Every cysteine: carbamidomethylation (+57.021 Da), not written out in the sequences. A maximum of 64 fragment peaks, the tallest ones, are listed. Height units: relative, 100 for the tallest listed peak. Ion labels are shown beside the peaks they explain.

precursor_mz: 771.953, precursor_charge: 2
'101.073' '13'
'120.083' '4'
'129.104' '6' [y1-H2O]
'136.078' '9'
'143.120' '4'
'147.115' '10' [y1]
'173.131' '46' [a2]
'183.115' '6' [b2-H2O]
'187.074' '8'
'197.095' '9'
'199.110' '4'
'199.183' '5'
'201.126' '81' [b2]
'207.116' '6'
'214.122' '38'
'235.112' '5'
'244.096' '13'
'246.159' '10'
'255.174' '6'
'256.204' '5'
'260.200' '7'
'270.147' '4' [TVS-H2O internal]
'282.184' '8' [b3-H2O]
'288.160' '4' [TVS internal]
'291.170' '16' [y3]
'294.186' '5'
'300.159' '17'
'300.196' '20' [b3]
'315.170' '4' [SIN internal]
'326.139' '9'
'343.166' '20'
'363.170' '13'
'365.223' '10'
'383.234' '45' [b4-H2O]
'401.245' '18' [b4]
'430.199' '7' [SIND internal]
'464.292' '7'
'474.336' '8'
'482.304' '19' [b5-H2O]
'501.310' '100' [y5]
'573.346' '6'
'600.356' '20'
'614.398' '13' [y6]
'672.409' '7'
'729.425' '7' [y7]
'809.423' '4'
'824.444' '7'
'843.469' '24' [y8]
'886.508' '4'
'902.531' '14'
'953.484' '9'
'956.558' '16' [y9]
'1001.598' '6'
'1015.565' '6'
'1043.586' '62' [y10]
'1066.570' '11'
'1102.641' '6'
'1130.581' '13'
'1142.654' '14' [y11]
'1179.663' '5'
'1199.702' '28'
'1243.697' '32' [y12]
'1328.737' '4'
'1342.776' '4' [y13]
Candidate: SLVTVSINDIPIGSK
Match confidence: confident, 99%
Close rivals: none close
Elemental formula: C68H119N17O23; Calculated mass: 1541.8665 Da; Share of listed intensity explained: 60%; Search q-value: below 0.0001; Order taken from the database: S1-L2, P11-I12, G13-S14
Probably mixed in: VNEPTVDEAITILK/2 at m/z 771.43, with b2 214.122, y2 260.200, b3 343.166, y4 474.336, y8 902.531, y9 1001.598, y11 1199.702

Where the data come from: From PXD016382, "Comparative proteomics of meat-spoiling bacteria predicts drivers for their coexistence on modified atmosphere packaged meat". Experimental condition: material: bacterial cells; medium: meat simulation medium; time: exponential growth phase. Protease for the digest: trypsin. MS/MS on Q Exactive HF-X, fragmentation by HCD.